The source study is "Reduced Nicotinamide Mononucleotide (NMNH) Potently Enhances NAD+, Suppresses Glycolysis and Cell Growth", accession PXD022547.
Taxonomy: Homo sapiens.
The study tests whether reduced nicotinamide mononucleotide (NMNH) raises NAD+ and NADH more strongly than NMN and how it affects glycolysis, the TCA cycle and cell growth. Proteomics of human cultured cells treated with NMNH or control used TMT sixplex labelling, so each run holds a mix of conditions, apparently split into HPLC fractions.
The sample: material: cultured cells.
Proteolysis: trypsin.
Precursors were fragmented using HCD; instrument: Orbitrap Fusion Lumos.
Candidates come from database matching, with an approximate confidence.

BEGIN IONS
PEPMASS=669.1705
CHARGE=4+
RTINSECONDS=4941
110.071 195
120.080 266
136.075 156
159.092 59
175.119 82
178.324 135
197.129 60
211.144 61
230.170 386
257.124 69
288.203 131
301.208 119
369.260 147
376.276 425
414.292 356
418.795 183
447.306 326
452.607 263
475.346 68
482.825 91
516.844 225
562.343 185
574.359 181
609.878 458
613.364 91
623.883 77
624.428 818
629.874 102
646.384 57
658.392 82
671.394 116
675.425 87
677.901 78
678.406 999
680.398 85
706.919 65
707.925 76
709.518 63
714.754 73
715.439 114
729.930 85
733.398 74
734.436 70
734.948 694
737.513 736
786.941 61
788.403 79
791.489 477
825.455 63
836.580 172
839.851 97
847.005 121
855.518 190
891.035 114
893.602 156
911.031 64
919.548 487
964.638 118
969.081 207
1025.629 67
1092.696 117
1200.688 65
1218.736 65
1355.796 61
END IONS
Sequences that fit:
- (tmt)-ALPLIVGAQLIHADK(tmt)LGEK(tmt) - 99%
Modified residues: a TMT 6/10/11-plex tag on the N-terminus, a TMT 6/10/11-plex tag on K15 and a TMT 6/10/11-plex tag on K19
Molecular formula: C115[13C]12H216N27[15N]3O31
Monoisotopic mass: 2672.6561 Da
Precursor error: -1.2 ppm
Matched intensity: 74%
Cleavages seen: 16 of 18
Observed mass: 2672.653 Da
Residues whose order the peaks leave open: P3-L4, G17-E18
Peak assignments: imm H 110.071; int LP 211.144; intact tag 230.170; int GAQ 257.124; b1 301.208; y1 376.276; b2 414.292; y8+++ 452.607; y5++ 516.844; y3 562.343; y6++ 574.359; y7++ 609.878; y13+++ 613.364; b4 624.428; y14+++ 646.384; y4-NH3 658.392; y4 675.425; y8++ 678.406; a5 709.518; y9++ 734.948; b5 737.513; y10++ 791.489; b6 836.580; y11-NH3++ 847.005; y11++ 855.518; y12++ 891.035; b7 893.602; y13-NH3++ 911.031; y13++ 919.548; b8 964.638; y14++ 969.081; y15++ 1025.629; b9 1092.696; y7 1218.736; y8 1355.796